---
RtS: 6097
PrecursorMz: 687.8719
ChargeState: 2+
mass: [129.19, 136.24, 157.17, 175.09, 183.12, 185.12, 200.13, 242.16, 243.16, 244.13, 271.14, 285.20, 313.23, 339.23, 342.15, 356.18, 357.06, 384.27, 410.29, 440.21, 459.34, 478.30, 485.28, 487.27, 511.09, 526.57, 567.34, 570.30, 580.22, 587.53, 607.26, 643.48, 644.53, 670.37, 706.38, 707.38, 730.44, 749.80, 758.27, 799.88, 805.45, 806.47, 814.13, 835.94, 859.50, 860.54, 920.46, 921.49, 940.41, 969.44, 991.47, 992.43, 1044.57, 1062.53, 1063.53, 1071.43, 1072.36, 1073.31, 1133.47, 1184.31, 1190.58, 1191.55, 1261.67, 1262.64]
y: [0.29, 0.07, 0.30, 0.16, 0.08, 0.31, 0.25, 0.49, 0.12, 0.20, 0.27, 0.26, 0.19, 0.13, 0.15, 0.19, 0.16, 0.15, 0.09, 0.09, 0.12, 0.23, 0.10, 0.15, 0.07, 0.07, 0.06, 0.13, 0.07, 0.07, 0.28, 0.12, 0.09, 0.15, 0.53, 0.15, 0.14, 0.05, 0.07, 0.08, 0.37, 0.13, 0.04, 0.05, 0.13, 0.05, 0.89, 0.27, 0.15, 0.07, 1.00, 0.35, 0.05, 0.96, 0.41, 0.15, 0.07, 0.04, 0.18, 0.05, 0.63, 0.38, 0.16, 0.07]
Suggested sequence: LAGAAADVVEFGVR
Reliability: 99%
Close rivals: nothing close
Formula: C61H99N17O19
Precursor mass error: -0.8 ppm
Cleavages seen: 11 of 13
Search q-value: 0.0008
Precursor neutral mass: 1373.729 Da
Termini: one end was not made by the enzyme
Stretches of unproven order: F11-V13
Fragment ions:
157.17 a2
175.09 y1
185.12 b2
242.16 b3
285.20 a4
313.23 b4 or y3-18
356.18 a5
384.27 b5
478.30 y4
487.27 y9-18^2
567.34 y11^2
570.30 b7
607.26 y5
706.38 y6
707.38 y6 iso1
805.45 y7
806.47 y7 iso1
920.46 y8
921.49 y8 iso1
991.47 y9
992.43 y9 iso1
1062.53 y10
1063.53 y10 iso1
1133.47 y11
1190.58 y12
1191.55 y12 iso1
1261.67 y13
1262.64 y13 iso1

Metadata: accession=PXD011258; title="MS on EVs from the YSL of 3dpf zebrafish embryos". The sample material stems from Danio rerio. Sample details: material: extracellular vesicles. Protein cleavage by trypsin. Spectra were acquired by HCD fragmentation; the instrument was LTQ Orbitrap. MS2 resolution: low (0.5 m/z tolerance).